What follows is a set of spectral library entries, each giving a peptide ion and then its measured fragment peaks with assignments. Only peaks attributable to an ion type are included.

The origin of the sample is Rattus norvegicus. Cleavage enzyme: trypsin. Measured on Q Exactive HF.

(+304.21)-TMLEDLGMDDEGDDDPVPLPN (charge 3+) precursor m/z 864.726
-----
161.07/24 internal-GM-CO
169.13/126 internal-PV-CO
183.15/104 internal-PL-CO
189.07/22 internal-GM
197.13/79 internal-PV
201.12/31 internal-DL-CO
211.14/54 internal-PL
213.09/98 y2-NH3
215.14/23 internal-LE-CO
229.12/22 internal-DL
230.11/1000 y2
231.06/31 internal-DD
243.13/23 internal-LE
245.08/49 internal-ED
294.18/29 internal-PVP
305.21/55 tag ion
343.20/34 y3
360.10/22 internal-DDE
403.11/23 internal-GDDD
406.26/91 b1
419.12/23 internal-GMDD
440.25/168 y4
537.30/169 b2
622.39/22 a3
650.39/210 b3
779.43/198 b4
876.44/38 b5-H2O
894.46/708 b5
979.55/26 a6
1007.54/236 b6
1036.56/308 a7
1046.55/33 b7-H2O
1064.56/318 b7
1167.61/22 a8
1195.60/89 b8
1310.63/67 b9
1425.66/56 b10
1554.69/22 b11
1938.79/24 b15-H2O
-----
Match confidence: firm, 99%

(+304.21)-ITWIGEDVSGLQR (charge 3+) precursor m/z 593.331
-----
143.12/19 internal-IG-CO
158.09/24 y1-NH3
159.08/65 internal-GE-CO
159.09/327 Imm-W
171.11/39 internal-IG
175.12/154 y1
187.07/114 internal-GE
187.11/67 internal-VS
227.07/20 internal-ED-H2O
245.08/24 internal-ED
258.14/21 internal-SGL
284.09/16 internal-GED-H2O
286.15/78 y2-NH3
288.13/34 internal-TW
302.10/123 internal-GED
303.18/52 y2
305.21/85 tag ion
390.30/83 a1
415.18/36 internal-IGED
416.26/34 y3
418.30/305 b1
456.26/16 y4-NH3
473.28/217 y4
501.34/184 b2-H2O
519.35/614 b2
543.29/39 y5-NH3
560.31/663 y5
659.38/418 y6
677.43/254 a3
687.41/250 b3-H2O
705.43/842 b3
757.38/19 y7-NH3
774.41/389 y7
790.51/37 a4
818.51/154 b4
875.53/81 b5
885.44/22 y8-H2O
903.45/143 y8
942.46/86 y9-H2O
943.45/42 y9-NH3
960.47/1000 y9
1004.57/18 b6
1073.56/67 y10
1119.60/115 b7
-----
Match confidence: firm, 99%

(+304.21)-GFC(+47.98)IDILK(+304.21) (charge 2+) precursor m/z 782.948
-----
120.08/223 Imm-F
201.12/24 internal-ID-CO
229.12/24 internal-ID
305.21/181 tag ion
334.24/21 a1
362.24/280 b1
451.32/794 y1
481.31/173 a2
509.30/647 b2
564.40/694 y2
660.30/283 b3
677.49/334 y3
745.39/78 a4
773.38/92 b4
774.50/42 y4-H2O
792.52/1000 y4
870.40/25 b5-H2O
887.59/28 y5-H2O
888.41/79 b5
905.60/402 y5
-----
Match confidence: good, 90%